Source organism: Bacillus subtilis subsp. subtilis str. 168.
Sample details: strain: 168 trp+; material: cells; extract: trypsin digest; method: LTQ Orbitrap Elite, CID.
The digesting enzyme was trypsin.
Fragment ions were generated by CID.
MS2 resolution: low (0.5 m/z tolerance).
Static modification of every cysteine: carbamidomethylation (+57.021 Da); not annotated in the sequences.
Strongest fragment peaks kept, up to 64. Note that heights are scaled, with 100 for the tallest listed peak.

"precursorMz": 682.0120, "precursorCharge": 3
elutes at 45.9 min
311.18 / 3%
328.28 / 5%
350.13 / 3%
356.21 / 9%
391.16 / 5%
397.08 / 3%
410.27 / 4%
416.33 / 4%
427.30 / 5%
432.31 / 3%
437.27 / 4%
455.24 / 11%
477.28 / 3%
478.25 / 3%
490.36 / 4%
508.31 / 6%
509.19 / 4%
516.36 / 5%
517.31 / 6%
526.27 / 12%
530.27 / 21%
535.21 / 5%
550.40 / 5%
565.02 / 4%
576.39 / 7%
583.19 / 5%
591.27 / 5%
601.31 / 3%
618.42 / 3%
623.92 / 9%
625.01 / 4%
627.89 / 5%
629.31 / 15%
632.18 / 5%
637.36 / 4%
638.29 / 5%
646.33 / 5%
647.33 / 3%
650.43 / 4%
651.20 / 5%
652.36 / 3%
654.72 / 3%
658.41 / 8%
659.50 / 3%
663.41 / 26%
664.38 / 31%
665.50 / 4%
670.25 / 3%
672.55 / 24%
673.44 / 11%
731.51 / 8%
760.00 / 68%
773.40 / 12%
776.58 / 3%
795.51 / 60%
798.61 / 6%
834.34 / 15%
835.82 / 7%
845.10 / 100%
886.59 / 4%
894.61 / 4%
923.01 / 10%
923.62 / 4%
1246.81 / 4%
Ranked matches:
* AGAGVVAGSKPEDELQETSAK | firm
Modified residues: none
Elemental formula: C85H142N24O34
Calculated mass: 2043.0120 Da
Precursor mass error: +1.0 ppm
Explained intensity: 55%
Backbone bonds with an ion: 10 of 20
Protein: Isochorismate synthase DhbC (dhbC, P45744)
Protein's organism: Bacillus subtilis
Observed mass: 2043.014 Da
Order not shown by the fragments: G2-A3, S9-K10, P11-L15, E17-K21
Ion assignments: 535.21 is y5, 663.41 is y6, 623.92 is y11++, 731.51 is y13++, 760.00 is y14++, 795.51 is y15++, 845.10 is y16++, 894.61 is y17++, 923.01 is y18++, 658.41 is y20+++, 356.21 is b5, 455.24 is b6, 526.27 is b7, 517.31 is y5-H2O, 646.33 is y6-NH3, 437.27 is b6-H2O, 508.31 is b7-H2O, 427.30 is a6